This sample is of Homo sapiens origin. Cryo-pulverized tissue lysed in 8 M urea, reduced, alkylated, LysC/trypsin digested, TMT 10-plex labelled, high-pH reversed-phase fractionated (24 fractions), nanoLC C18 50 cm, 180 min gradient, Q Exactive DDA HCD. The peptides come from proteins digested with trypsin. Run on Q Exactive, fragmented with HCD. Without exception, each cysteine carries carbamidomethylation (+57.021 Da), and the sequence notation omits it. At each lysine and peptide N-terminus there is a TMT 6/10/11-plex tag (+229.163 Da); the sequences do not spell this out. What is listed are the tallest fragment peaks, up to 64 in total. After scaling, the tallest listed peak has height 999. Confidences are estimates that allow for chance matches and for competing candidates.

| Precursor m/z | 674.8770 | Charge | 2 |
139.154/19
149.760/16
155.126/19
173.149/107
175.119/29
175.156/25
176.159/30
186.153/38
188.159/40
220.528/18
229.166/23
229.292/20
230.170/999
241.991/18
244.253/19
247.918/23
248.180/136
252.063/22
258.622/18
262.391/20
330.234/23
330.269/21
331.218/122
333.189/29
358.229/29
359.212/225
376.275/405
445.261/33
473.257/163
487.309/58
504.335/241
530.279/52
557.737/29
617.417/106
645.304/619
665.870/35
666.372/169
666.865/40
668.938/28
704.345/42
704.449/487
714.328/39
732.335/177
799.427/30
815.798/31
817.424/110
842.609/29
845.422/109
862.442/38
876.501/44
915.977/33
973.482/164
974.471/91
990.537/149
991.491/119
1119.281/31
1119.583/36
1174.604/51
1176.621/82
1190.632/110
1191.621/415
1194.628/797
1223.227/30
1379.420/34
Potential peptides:
* ENGDSLQK - 0.99
PTMs: only the fixed ones
Protein: Interferon-induced GTP-binding protein Mx2 (MX2, P20592)
Position in protein: 656-663
Taxon: Homo sapiens
Residues whose order the peaks leave open: none
Ion assignments: whole tag at 230.170, a1+ at 331.218, b1+ at 359.212, y1+ at 376.275, a2+ at 445.261, b2+ at 473.257, y2-NH3+ at 487.309, y2+ at 504.335, b3+ at 530.279, y3+ at 617.417, b4+ at 645.304, parent-H2O++ at 665.870, parent-NH3++ at 666.372, a5+ at 704.345, y4+ at 704.449, b5-H2O+ at 714.328, b5+ at 732.335, a6+ at 817.424, b6+ at 845.422, y6+ at 876.501, b7+ at 973.482, y7+ at 990.537